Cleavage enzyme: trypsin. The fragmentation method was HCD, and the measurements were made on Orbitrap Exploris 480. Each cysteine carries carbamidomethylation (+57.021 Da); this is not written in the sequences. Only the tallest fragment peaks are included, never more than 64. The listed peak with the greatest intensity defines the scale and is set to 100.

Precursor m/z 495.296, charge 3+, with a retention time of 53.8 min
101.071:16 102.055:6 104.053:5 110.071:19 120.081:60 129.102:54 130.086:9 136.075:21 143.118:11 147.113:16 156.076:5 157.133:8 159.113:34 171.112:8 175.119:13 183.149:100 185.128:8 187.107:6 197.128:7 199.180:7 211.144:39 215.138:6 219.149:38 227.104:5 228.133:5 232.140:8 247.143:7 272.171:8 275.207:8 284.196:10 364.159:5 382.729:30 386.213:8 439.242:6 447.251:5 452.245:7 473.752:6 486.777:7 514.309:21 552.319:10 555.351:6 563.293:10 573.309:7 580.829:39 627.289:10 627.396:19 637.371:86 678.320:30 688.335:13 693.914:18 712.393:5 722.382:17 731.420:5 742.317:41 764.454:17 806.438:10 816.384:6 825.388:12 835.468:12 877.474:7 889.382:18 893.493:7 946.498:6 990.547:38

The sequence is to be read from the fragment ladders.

Neutral mass 1482.866 Da (precursor m/z 495.296, 3+).

From the C-terminus, the y series, with water plus one proton (19.018) as its origin:
y1 175.119: +156.101 = R
y2 272.171: +97.052 = P
y3 386.213: +114.042 = N
y4 514.309: +128.096 = K
y5 627.396: +113.087 = L/I
y6 764.454: +137.058 = H
y7 893.493: +129.039 = E
y8 990.547: +97.054 = P
How far from the last y ion to MH+? 493.33 = an open gap

From these steps alone: [gap 493.33]PEHLKNPR. L is written for L/I.

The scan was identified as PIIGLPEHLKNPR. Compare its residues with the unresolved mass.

- PIIGL: calculated 493.326, observed 493.33
Total: 1482.867 Da calculated, 1482.866 Da from the precursor.

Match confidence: 99%
Matched peaks:
y1+	175.119
y2+	272.171
y3+	386.213
y4+	514.309
y5+	627.396
y6+	764.454
y6++	382.729
y7+	893.493
y7++	447.251
y8+	990.547
y9++	552.319
y10++	580.829
y11++	637.371
y12++	693.914
b2+	211.144
a2+	183.149
int(IG-CO)	143.118
int(IG)	171.112
int(PE)	227.104
int(IIG)	284.196
int(PEH)	364.159
imm(E)	102.055
imm(H)	110.071